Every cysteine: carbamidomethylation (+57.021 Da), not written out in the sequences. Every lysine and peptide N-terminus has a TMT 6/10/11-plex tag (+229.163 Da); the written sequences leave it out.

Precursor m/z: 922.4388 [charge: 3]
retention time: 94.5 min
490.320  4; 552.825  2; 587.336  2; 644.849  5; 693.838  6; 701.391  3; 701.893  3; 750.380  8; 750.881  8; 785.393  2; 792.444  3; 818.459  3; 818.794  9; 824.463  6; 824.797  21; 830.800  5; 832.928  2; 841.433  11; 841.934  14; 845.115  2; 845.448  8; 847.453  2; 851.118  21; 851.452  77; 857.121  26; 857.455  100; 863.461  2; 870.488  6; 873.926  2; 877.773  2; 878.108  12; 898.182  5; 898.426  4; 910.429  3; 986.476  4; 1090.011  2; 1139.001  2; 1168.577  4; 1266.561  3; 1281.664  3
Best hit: SNTSQKS[+79.9663]DIS[+79.9663]ISS[+79.9663]EINK
Chance of being right: 0.35
Not ruled out: SNTSQKS[+79.9663]DIS[+79.9663]IS[+79.9663]SEINK, 0.25; S[+79.9663]NTSQKSDIS[+79.9663]ISS[+79.9663]EINK, 0.05; SNTS[+79.9663]QKSDIS[+79.9663]ISS[+79.9663]EINK, 0.05
Neutral mass: 2764.295 Da
Labelled peaks, assuming the first: {"490.320": "y2", "986.476": "y6", "1266.561": "y8", "552.825": "b6++", "693.838": "b8++", "750.380": "b9++", "1168.577": "y8-H3PO4", "1281.664": "y9-H3PO4", "587.336": "b7-H3PO4++", "644.849": "b8-H3PO4++", "701.391": "b9-H3PO4++", "841.433": "b11-H3PO4++", "701.893": "b9-H3PO4++ M+1", "750.881": "b9++ M+1", "841.934": "b11-H3PO4++ M+1"}

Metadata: The biological source of the sample is Plasmodium falciparum 3D7. Sample details: strain: 3D7 DiCre PP7-HA:loxP; material: schizonts (saponin-lysed parasite pellet); medium: RPMI 1640 with Albumax II in human erythrocytes; extract: SMOAC phosphopeptide enrichment, basic reversed-phase fractionation; tmt channels: vehicle (DMSO) vs rapamycin-induced PP7 disruption, 5 each; fraction: fraction 4. Protease: trypsin. Fragment spectra were generated by CID and measured on Orbitrap Eclipse.